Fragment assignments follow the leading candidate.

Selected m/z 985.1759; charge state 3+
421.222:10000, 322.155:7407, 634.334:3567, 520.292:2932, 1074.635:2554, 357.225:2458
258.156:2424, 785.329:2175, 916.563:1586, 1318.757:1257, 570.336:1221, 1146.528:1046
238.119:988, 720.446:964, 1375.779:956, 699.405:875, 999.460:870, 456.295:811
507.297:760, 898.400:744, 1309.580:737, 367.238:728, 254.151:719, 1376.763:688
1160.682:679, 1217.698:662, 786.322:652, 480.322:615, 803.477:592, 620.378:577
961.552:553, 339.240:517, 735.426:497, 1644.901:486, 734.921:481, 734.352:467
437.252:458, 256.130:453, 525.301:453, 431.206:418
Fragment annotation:
* 238.119 = b3-H2O
* 254.151 = int(PVG)
* 256.130 = b3
* 258.156 = y2-CH4SO
* 322.155 = y2
* 357.225 = y3-CH4SO
* 421.222 = y3
* 437.252 = int(IVSH)
* 456.295 = y4-CH4SO
* 507.297 = b6-H2O
* 520.292 = y4
* 525.301 = b6
* 570.336 = y5-CH4SO
* 620.378 = b7-H2O
* 634.334 = y5
* 785.329 = y6
* 898.400 = y7
* 961.552 = b10
* 999.460 = y8
* 1074.635 = b11
* 1146.528 = y9
* 1309.580 = y10
* 1318.757 = b13
* 1375.779 = b14
* 1644.901 = b17
Suggested sequence: GTPVGLIVSHLPFGPTAYFTLC(triox)NVVM(ox)R
Chance of being right: 90%
Other possibilities: none found
Modifications: trioxidation on C22 and oxidation on M26
Formula: C134H209N33O38S2
Explained intensity: 82%
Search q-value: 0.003
Taxon: Homo sapiens
Order not fixed by the main ion series: G1-P3, V4-L6, I7-H10, P12-F13, P15-A17, M26-R27

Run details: The material is from Homo sapiens. Sample details: material: cells; extract: anti-Flag immunoprecipitation. Protein cleavage by trypsin. The instrument in this experiment was Q Exactive HF; ions were fragmented by HCD.